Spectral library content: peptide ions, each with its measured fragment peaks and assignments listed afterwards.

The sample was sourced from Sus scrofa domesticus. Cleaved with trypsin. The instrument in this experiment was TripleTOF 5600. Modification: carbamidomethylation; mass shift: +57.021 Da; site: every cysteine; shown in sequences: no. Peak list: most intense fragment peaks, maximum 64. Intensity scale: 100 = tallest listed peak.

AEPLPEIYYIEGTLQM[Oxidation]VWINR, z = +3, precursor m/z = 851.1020
120.081	9	?
136.076	15	imm(Y)
175.118	10	y1+
183.154	18	?
199.107	14	EP-CO internal
201.088	18	b2+
211.144	16	PL internal
227.104	45	EP internal
272.135	9	y2-NH3+
277.156	11	IY internal
289.162	35	y2+
298.143	31	b3+
340.186	56	EPL internal
344.195	8	y5++
383.196	9	?
383.230	8	a4+
402.242	40	y3+
411.221	19	b4+
437.240	33	EPLP internal
475.247	14	?
503.249	17	PEIY internal
529.265	9	?
550.326	14	PLPEI internal
571.310	13	?
588.323	100	y4+
589.315	8	?
608.316	9	y10-H2O++
638.297	10	?
666.310	28	PEIYY internal
687.390	40	y5+
713.388	34	PLPEIY internal
737.363	10	?
743.386	11	?
746.338	10	?
750.396	12	b7+
770.437	36	?
779.405	11	?
834.423	36	y6+
857.442	9	?
876.445	46	?
898.489	50	y7-CH4SO+
899.516	11	?
945.472	13	y7-NH3+
962.490	67	y7+
963.474	18	?
989.530	31	?
1011.593	10	?
1051.510	15	?
1071.044	9	y17++
1075.574	30	y8+
1076.560	13	?
1083.570	20	?
1118.571	14	y18-H2O++
1169.626	39	?
1170.653	9	?
1176.626	15	y9+
1233.636	36	y10+
1258.636	20	?
1298.673	38	y11-CH4SO+
1345.699	8	?
1362.687	17	y11+
1411.763	17	y12-CH4SO+
1467.776	8	?
1475.736	11	?
Probability correct: 99%

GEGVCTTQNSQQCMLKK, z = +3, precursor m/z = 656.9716
102.054	2	imm(E)
129.102	17	y1-H2O+
133.043	4	imm(C(cam))
141.066	7	?
147.112	2	y1+
157.098	3	GV internal
159.077	12	a2+
187.071	17	b2+
226.082	3	b3-H2O+
230.113	2	TQ internal
234.091	4	CT-CO internal
244.093	23	b3+
262.087	5	CT internal
275.207	10	y2+
297.156	11	?
315.167	21	a4+
317.128	4	GVC internal
343.162	9	b4+
344.155	2	TQN internal
345.125	5	CTT-H2O internal
363.135	2	CTT internal
380.161	2	?
388.294	6	y3+
400.129	2	?
475.198	3	a5+
491.196	3	CTTQ internal
503.192	2	b5+
519.333	6	y4+
542.922	5	?
568.783	3	y9++
594.951	3	y15+++
605.240	2	?
624.299	4	y10-NH3++
645.294	3	?
650.968	12	precursor-H2O+++
661.313	3	?
679.364	13	y5+
683.336	13	y11++
687.289	2	?
733.860	28	y12++
789.409	2	?
790.397	5	y6-NH3+
804.872	5	y13-H2O++
805.362	12	y13-NH3++
807.419	12	y6+
813.877	100	y13++
891.922	50	y15++
918.453	3	y7-NH3+
935.481	9	y7+
1022.515	18	y8+
1119.530	6	y9-NH3+
1136.554	28	y9+
1247.584	8	y10-NH3+
1264.611	12	y10+
1264.623	4	?
1347.656	3	y11-H2O+
1348.642	3	y11-NH3+
1365.655	13	y11+
1448.699	4	y12-H2O+
1466.709	5	y12+
1500.705	2	?
1573.704	2	?
1725.816	7	y14+
1764.833	3	y15-H2O+
Probability correct: 99%